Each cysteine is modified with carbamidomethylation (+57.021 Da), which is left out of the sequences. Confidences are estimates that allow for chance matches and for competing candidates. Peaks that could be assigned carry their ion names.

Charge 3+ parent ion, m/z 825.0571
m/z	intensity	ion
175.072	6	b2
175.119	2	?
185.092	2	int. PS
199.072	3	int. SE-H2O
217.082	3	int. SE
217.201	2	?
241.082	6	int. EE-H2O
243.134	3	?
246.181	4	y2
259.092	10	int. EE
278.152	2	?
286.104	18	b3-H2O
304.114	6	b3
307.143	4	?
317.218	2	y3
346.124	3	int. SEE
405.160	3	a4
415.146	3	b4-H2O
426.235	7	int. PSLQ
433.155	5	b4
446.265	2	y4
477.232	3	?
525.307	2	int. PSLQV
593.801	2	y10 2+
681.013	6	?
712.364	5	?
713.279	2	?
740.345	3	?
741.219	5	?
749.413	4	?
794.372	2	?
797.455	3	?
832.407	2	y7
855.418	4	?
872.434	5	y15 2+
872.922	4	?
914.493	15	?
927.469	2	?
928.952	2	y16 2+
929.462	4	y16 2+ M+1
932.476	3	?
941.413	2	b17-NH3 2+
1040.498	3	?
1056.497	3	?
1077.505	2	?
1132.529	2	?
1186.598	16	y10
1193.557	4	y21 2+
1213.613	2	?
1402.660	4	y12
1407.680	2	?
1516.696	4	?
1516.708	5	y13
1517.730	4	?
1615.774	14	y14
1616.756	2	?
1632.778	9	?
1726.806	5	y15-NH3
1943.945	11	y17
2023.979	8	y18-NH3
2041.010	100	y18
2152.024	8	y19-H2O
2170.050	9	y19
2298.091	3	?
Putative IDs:
1. SSEEPSLQVNSEPEKQEEEAVK [0.99]
Theoretical neutral mass: 2472.1504 Da
Share of listed intensity explained: 72%
Bond coverage: 15 of 21
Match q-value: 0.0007
Source protein: 2',3'-cyclic-nucleotide 3'-phosphodiesterase (cnp, A0AC58J1L0)
Position in protein: 100-121
Protein's organism: Danio rerio
Measured neutral mass: 2472.149 Da
Order taken from the database: S11-E12, P13-K15, Q16-E18, V21-K22

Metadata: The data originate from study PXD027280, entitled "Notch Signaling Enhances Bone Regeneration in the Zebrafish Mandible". The sample derives from Danio rerio. Sample details: material: regenerating mandible tissue. The proteins were cleaved with trypsin. Instrument for these spectra: Q Exactive HF. The peak lists were processed by MaxQuant, which moves fragments of known charge to their 1+ m/z.